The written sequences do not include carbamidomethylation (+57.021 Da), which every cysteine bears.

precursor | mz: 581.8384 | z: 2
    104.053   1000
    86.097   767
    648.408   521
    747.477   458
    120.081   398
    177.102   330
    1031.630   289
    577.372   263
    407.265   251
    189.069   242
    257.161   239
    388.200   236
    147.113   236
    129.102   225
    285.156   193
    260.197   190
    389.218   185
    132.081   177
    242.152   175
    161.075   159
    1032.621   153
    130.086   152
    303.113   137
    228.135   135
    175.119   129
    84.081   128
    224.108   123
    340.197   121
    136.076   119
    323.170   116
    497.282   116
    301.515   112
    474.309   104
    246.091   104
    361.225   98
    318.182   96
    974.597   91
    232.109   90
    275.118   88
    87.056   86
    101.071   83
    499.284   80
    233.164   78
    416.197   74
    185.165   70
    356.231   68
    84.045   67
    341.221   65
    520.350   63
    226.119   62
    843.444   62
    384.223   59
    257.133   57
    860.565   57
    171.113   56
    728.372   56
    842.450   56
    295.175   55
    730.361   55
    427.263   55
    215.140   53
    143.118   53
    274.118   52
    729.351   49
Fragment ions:
m/z 147.11: y1
m/z 260.20: y2
m/z 407.27: y3
m/z 520.35: y4
m/z 577.37: y5
m/z 648.41: y6
m/z 747.48: y7
m/z 860.57: y8
m/z 974.60: y10
m/z 1031.63: y11
m/z 189.07: b2
m/z 246.09: b3
m/z 303.11: b4
m/z 416.20: b5
m/z 129.10: y1-H2O
m/z 130.09: y1-NH3
m/z 161.08: a2
m/z 275.12: a4
m/z 388.20: a5
m/z 143.12: internal-GL-CO
m/z 171.11: internal-GL
m/z 228.14: internal-GGL
m/z 242.15: internal-AGL
m/z 285.16: internal-GGGL
m/z 318.18: internal-GLF
m/z 341.22: internal-GLVA
m/z 389.22: internal-AGLF
m/z 84.08: immonium K-NH3
m/z 86.10: immonium L/I
m/z 104.05: immonium M
m/z 120.08: immonium F
Peptide matches:
1) MGGGLVAGLFLK - 99%
Mods: none
Chemical formula: C54H91N13O13S
Theoretical neutral mass: 1161.6580 Da
Mass error: +3.6 ppm
Share of listed intensity explained: 69%
From protein: Probable cytosol aminopeptidase (pepA, A0ABY6I793)
Residues: 439-450
Protein's organism: Streptomyces peucetius
Neutral mass: 1161.662 Da

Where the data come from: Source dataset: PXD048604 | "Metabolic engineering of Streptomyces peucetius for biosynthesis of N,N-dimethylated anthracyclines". Sample source (organism): Streptomyces peucetius subsp. caesius. The proteins had been digested by trypsin. Precursors were fragmented using HCD; instrument: Q Exactive HF.